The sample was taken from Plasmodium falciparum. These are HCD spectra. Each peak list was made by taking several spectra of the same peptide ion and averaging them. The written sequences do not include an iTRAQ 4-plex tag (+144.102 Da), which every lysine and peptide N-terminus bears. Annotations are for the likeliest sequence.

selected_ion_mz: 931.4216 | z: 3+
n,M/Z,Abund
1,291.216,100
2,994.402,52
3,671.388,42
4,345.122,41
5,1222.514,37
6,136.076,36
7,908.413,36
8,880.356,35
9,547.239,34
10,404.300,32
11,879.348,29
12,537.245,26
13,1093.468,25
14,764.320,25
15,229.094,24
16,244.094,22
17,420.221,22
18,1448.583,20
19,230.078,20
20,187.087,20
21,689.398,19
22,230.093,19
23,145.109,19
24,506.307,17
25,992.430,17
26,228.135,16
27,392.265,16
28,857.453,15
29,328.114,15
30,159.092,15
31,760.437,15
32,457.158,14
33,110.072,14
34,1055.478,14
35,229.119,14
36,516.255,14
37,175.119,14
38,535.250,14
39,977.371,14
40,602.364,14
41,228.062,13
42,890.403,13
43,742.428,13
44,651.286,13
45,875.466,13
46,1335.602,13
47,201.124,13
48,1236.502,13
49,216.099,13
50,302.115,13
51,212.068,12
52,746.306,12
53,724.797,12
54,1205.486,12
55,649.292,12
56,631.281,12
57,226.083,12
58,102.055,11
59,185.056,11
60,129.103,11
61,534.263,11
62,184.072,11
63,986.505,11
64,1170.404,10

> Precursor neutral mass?
2791.243 Da. Working: subtract the proton mass 1.00728 from the m/z, then multiply by 3.

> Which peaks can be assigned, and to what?
102.06 = imm. E, 136.08 = imm. Y, 145.11 = whole tag, 291.22 = y1, 404.30 = y2, 537.25 = b3, 602.36 = y4-H3PO4, 651.29 = b4, 689.40 = y5-H3PO4, 760.44 = y6-H3PO4, 875.47 = y7-H3PO4, 880.36 = b6, 977.37 = b7-NH3, 994.40 = b7, 1093.47 = b8, 1205.49 = b9-NH3, 1222.51 = b9, 1335.60 = b10

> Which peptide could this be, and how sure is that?
* YNDNNDNVEILNEQDASS[Phospho]ELK 0.90
* YNDNNDNVEILNEQDAS[Phospho]SELK 0.10
The doubt is over which residue is modified.

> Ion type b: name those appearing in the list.
b3, b4, b6, b7, b8, b9 and b10.

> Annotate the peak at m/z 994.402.
That's b7 at m/z 994.402, in other words the first 7 residues (YNDNNDN), charge 1+.

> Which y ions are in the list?
y1 and y2.